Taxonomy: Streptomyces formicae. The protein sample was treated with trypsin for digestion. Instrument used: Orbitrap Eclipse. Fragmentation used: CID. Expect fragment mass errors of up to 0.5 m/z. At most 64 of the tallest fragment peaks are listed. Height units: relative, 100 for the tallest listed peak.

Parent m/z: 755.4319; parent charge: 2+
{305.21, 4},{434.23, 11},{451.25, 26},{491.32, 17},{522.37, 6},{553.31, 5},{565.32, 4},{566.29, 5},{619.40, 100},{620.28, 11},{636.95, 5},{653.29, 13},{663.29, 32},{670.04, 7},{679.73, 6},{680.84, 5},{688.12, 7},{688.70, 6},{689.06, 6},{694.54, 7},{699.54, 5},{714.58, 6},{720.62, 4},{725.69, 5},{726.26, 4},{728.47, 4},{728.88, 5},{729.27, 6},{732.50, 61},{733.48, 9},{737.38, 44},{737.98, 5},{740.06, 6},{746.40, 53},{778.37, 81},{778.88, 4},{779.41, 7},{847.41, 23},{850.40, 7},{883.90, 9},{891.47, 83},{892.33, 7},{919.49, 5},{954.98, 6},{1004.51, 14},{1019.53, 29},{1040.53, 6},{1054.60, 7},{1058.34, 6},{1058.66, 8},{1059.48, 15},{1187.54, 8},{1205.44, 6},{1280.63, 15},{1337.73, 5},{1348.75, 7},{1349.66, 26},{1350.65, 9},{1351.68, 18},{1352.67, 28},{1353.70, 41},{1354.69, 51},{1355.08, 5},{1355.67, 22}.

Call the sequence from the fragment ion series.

The precursor ion at m/z 755.4319 carries charge 2+, so its neutral mass is 1508.849 Da.

Take water plus a proton (19.018) as the start and read the y series from the C-terminus:
y1 451.25: +432.23 = K(+304.21)
y2 522.37: +71.12 = A
y3 619.40: +97.03 = P
y4 732.50: +113.10 = L/I
y5 847.41: +114.91 = D
y7 1019.53: +172.12 = possibly A + T, or D + G (order not shown)
MH+ minus the last y ion: 490.33 = W with the terminal +304.21

b series (read from the N-terminus; start 1.007, a proton):
b1 491.32: +490.31 = W with the terminal +304.21
b3 663.29: +171.97 = possibly A + T, or D + G (order not shown)
b4 778.37: +115.08 = D
b5 891.47: +113.10 = L/I
b7 1059.48: +168.01 = possibly A + P (order not shown)
Last b -> MH+ - H2O (whole peptide): 432.37 = K(+304.21)

These steps get as far as (+304.21)-W<gap 171.97>DLPAK(+304.21), leaving the gaps open. L = Leu or Ile.

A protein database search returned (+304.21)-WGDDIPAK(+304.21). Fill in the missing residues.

171.97: GD, 172.048 by calculation
Its calculated mass is 1508.848 Da, and the precursor gives 1508.849.

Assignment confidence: 99%
Fragment matches:
434.23  y1-NH3
451.25  y1
491.32  b1
522.37  y2
619.40  y3
620.28  y3 M+1
663.29  b3
732.50  y4
733.48  y4 M+1
746.40  prec-H2O++
778.37  b4
847.41  y5
891.47  b5
892.33  b5 M+1
1019.53  y7
1059.48  b7